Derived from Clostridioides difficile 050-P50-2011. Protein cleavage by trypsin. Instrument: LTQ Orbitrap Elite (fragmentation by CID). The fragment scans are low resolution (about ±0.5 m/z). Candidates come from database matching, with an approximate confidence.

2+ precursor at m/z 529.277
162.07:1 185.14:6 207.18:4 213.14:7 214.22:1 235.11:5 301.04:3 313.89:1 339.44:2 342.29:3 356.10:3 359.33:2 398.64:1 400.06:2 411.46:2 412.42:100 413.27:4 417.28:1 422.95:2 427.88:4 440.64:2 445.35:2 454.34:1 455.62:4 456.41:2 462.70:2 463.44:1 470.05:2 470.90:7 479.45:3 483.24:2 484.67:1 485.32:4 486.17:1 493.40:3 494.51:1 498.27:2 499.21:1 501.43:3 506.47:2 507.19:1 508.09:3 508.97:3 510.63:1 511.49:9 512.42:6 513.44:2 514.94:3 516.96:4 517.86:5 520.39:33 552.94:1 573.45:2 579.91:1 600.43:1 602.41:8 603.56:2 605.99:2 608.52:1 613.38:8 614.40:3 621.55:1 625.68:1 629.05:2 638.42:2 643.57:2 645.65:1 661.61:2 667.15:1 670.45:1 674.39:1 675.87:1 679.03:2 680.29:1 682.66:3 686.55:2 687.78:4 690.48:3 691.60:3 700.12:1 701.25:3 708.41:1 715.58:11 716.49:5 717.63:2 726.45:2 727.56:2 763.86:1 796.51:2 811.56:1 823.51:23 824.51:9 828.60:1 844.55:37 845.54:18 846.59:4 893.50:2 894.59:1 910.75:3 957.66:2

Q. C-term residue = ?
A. Arginine, symbol R.

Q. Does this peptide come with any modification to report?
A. Nope.

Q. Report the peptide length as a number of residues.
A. 8 residues.

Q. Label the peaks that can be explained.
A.
485.32 → y3
613.38 → y4
726.45 → y5
823.51 → y6
412.42 → y6++
235.11 → b2
445.35 → b4
573.45 → b5
893.50 → y7-NH3
207.18 → a2
520.39 → precursor-H2O++
486.17 → y3 isotope
614.40 → y4 isotope
824.51 → y6 isotope
894.59 → y7-NH3 isotope

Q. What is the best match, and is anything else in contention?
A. FSPIQFYR, probability 95%

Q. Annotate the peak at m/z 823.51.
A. The peak at m/z 823.51 belongs to y6, i.e. the last 6 residues (PIQFYR), charge 1+.

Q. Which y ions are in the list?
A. y3, y4, y5 and y6.